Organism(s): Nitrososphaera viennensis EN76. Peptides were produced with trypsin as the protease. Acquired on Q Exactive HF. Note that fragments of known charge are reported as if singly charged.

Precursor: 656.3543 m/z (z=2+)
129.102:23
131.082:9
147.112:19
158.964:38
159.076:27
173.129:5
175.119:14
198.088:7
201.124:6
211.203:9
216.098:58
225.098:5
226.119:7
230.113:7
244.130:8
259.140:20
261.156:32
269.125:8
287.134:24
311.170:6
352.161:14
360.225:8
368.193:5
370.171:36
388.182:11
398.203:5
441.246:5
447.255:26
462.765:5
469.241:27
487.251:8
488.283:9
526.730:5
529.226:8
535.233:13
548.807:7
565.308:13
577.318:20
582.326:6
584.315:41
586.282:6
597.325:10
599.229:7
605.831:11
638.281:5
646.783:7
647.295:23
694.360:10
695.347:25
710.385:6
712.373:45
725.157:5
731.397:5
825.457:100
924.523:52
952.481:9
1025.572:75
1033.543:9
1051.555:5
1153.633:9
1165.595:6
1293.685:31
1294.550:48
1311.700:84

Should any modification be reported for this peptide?
Nope.

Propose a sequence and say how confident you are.
TGGATVIQHSVNK - very strong, 99%

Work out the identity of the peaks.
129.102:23 y_1-H2O
131.082:9 a_2
147.112:19 y_1
158.964:38 ?
159.076:27 b_2
173.129:5 internal TV-CO
175.119:14 ?
198.088:7 b_3-H2O
201.124:6 internal TV
211.203:9 ?
216.098:58 b_3
225.098:5 internal HS
226.119:7 ?
230.113:7 internal GAT
244.130:8 y_2-NH3
259.140:20 a_4
261.156:32 y_2
269.125:8 b_4-H2O
287.134:24 b_4
311.170:6 ?
352.161:14 ?
360.225:8 y_3
368.193:5 ?
370.171:36 b_5-H2O
388.182:11 b_5
398.203:5 ?
441.246:5 ?
447.255:26 y_4
462.765:5 y_8++
469.241:27 b_6-H2O
487.251:8 b_6
488.283:9 ?
526.730:5 ?
529.226:8 ?
535.233:13 ?
548.807:7 y_10++
565.308:13 ?
577.318:20 y_11++
582.326:6 b_7-H2O
584.315:41 y_5
586.282:6 ?
597.325:10 ?
599.229:7 ?
605.831:11 y_12++
638.281:5 ?
646.783:7 ?
647.295:23 ?
694.360:10 y_6-H2O
695.347:25 y_6-NH3
710.385:6 b_8-H2O
712.373:45 y_6
725.157:5 ?
731.397:5 ?
825.457:100 y_7
924.523:52 y_8
952.481:9 b_10
1025.572:75 y_9
1033.543:9 b_11-H2O
1051.555:5 b_11
1153.633:9 y_11
1165.595:6 b_12
1293.685:31 ?
1294.550:48 ?
1311.700:84 prec

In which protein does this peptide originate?
Glycosyltransferase (NVIE_021770, A0A060HTM1), residues 53 to 65.

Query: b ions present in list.
b2, b3, b4, b5, b6, b10, b11 and b12.